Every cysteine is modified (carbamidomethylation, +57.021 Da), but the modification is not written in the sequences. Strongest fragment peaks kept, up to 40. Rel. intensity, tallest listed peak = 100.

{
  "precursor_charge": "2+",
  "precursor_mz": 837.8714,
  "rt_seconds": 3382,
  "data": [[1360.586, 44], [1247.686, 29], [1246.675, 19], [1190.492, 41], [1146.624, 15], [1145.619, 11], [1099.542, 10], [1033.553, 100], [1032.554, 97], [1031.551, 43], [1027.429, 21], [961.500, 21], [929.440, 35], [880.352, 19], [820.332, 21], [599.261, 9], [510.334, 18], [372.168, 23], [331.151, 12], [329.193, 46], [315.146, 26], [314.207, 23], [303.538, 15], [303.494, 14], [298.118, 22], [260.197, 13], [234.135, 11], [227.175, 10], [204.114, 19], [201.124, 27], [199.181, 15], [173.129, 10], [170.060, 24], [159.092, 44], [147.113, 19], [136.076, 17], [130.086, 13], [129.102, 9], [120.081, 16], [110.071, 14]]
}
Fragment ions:
329.193	y(3) +GPR
880.352	y(7)
1027.429	y(8) +F
1190.492	y(9) +Y
1360.586	y(11) +GI
315.146	b(2) +WQ
372.168	b(3) +G
298.118	b(2)-NH3
120.081	immonium F
136.076	immonium Y
159.092	immonium W
Sequence: WQGIYFCEFDGPR, probability 0.99
Modifications: only the fixed ones
Error: -0.8 ppm
Matched intensity: 32%
Source protein: Secondary thiamine-phosphate synthase enzyme (DFP98_11299, A0A3D9JQJ6)
Position in protein: 110-122
Neutral mass: 1673.728 Da

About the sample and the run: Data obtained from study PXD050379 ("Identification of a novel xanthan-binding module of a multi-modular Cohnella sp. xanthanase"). The biological material was derived from Cohnella sp. Sample details: strain: 56 VKM B-36720; genome: JAZDQE000000000; material: culture supernatant (secretome); extract: in-gel tryptic digest. Enzyme used for proteolysis: trypsin. Setup: Q Exactive HF, HCD.